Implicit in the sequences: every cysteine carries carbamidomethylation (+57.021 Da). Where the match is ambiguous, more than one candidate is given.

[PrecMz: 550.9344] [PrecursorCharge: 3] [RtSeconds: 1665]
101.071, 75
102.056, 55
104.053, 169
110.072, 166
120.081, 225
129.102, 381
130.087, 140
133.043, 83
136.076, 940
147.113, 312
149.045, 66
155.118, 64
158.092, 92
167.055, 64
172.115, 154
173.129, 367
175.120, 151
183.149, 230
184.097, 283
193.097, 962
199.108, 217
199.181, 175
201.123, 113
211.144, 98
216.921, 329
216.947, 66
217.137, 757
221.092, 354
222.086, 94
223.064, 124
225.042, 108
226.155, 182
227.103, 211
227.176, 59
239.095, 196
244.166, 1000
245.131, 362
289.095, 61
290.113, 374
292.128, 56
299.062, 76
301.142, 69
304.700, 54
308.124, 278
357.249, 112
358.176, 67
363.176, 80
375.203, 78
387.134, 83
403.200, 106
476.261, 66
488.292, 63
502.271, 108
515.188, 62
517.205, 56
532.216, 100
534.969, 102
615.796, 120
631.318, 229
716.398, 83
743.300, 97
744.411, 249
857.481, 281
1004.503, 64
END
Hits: {"GYSIPECQK[+100.0160]MLPK": "99%"}
Mods: succinylation on K9
Molecular formula: C72H115N17O23S2
Cleavages seen: 8 of 12
Source protein: Citrate synthase, mitochondrial (Cs, Q9CZU6)
Position in protein: 95-107
Ions assigned: y1 = 147.113 | y2 = 244.166 | y3 = 357.249 | y4 = 488.292 | y5 = 716.398 | y9++ = 615.796 | b2 = 221.092 | b3 = 308.124 | y1-H2O = 129.102 | y1-NH3 = 130.087 | y2-H2O = 226.155 | b3-H2O = 290.113 | b4-H2O = 403.200 | a2 = 193.097 | internal SI-CO = 173.129 | internal IP-CO = 183.149 | internal PE-CO = 199.108 | internal SI = 201.123 | internal IP = 211.144 | internal ML-CO = 217.137 | internal PE = 227.103 | internal ML = 245.131 | internal CQ = 289.095 | internal PEC = 387.134 | internal PECQ = 515.188 | internal CQK[+100.0160] = 517.205 | internal PECQK[+100.0160] = 743.300 | Q immonium = 101.071 | E immonium = 102.056 | M immonium = 104.053 | C(cam) immonium = 133.043 | Y immonium = 136.076

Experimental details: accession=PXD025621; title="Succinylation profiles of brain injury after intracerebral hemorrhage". In terms of species, the sample is from Mus musculus. Conditions of this sample: strain: C57BL/6; material: brain tissue; treatment: sham (saline injection); time: 3 days after surgery; extract: succinyllysine-enriched peptides. Digestion: trypsin. Setup: Q Exactive HF, HCD.